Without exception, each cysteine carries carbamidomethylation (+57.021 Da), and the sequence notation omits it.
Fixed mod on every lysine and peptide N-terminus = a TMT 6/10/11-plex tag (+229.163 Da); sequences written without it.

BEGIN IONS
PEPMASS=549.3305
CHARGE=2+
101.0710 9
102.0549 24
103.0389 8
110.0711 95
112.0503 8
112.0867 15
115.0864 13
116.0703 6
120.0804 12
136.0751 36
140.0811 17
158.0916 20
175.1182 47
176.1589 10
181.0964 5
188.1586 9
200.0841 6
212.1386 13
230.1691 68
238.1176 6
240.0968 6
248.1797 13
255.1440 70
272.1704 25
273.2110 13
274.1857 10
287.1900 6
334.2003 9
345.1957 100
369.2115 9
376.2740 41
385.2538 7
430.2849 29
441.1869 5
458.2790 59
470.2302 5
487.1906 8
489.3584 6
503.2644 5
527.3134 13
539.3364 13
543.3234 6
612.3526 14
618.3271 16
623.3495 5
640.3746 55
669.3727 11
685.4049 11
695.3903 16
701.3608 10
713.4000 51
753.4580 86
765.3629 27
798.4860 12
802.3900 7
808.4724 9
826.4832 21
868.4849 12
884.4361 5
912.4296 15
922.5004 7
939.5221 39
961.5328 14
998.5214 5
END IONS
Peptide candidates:
1) DIPGTLPR (confidence 0.99)
Theoretical neutral mass: 1096.6443 Da
Precursor error: +1.9 ppm
Protein match: Protein phosphatase 1 regulatory subunit 32 (NEMVEDRAFT_v1g183220, A7RXX1)
Location: 117-124
Protein's organism: Nematostella vectensis
Residues the ladder does not order: none
Annotated peaks: 175.12: y1 +R; 272.17: y2 +P; 385.25: y3 +L; 543.32: y5 +GT; 640.37: y6 +P; 753.46: y7 +I; 345.20: b1 +D; 458.28: b2 +I; 612.35: b4 +PG; 713.40: b5 +T; 826.48: b6 +L; 158.09: y1-17; 255.14: y2-17; 623.35: y6-17; 695.39: b5-18; 808.47: b6-18; 430.28: a2; 685.40: a5; 798.49: a6; 369.21: IPGT internal; 112.09: R-17 immonium; 230.17: intact tag

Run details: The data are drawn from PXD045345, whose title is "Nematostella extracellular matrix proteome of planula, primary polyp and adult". The sample was prepared from Nematostella vectensis. Recorded for this sample: material: decellularized mesoglea (extracellular matrix). The proteins were cleaved with trypsin. Spectra were acquired on Q Exactive.